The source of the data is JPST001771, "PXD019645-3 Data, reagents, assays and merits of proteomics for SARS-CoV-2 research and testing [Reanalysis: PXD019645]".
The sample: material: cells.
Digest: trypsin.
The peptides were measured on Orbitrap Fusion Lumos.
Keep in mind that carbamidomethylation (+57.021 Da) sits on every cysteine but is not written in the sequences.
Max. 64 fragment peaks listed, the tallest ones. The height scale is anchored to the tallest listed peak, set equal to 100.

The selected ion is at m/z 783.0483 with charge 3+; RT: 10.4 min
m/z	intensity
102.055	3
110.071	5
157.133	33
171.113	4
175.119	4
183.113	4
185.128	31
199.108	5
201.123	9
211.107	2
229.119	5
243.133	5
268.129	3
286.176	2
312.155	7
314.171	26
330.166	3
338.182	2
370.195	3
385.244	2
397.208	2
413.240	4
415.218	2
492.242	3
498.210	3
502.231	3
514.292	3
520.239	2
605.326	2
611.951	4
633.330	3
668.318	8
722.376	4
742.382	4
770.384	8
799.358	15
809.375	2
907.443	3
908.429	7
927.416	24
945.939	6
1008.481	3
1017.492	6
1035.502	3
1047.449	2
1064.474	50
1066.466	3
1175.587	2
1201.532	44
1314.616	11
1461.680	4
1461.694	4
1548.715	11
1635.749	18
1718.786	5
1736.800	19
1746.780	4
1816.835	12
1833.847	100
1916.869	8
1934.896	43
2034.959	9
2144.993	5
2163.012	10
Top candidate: ALEVTPTSSFLHHQMGLCYR
Posterior probability: 99%
Modified residues: only the fixed ones | Monoisotopic mass: 2346.1249 Da | Error: -0.8 ppm | Bond coverage: 17 of 19 | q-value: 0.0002 | Stretches of unproven order: A1-L2, G16-L17
Matched peaks:
102.055	3	immonium E
110.071	5	immonium H
157.133	33	a2
171.113	4	internal GL
175.119	4	y1
183.113	4	internal VT-H2O
185.128	31	b2
199.108	5	internal TP
201.123	9	internal VT
211.107	2	internal EV-H2O
229.119	5	internal EV
243.133	5	internal LE
268.129	3	unknown
286.176	2	a3
312.155	7	internal EVT-H2O
314.171	26	b3
330.166	3	internal EVT
338.182	2	y2
370.195	3	unknown
385.244	2	a4
397.208	2	unknown
413.240	4	b4
415.218	2	unknown
492.242	3	unknown
498.210	3	y3
502.231	3	unknown
514.292	3	b5
520.239	2	internal PTSSF
605.326	2	unknown
611.951	4	unknown
633.330	3	b12-H2O^2
668.318	8	y5
722.376	4	unknown
742.382	4	unknown
770.384	8	unknown
799.358	15	y6
809.375	2	y13-H2O^2
907.443	3	unknown
908.429	7	y15-H2O^2
927.416	24	y7
945.939	6	unknown
1008.481	3	y17-H2O^2
1017.492	6	y17^2
1035.502	3	unknown
1047.449	2	y8-NH3
1064.474	50	y8
1066.466	3	unknown
1175.587	2	unknown
1201.532	44	y9
1314.616	11	y10
1461.680	4	unknown
1461.694	4	y11
1548.715	11	y12
1635.749	18	y13
1718.786	5	y14-H2O
1736.800	19	y14
1746.780	4	unknown
1816.835	12	y15-NH3
1833.847	100	y15
1916.869	8	unknown
1934.896	43	y16
2034.959	9	unknown
2144.993	5	y18-H2O
2163.012	10	y18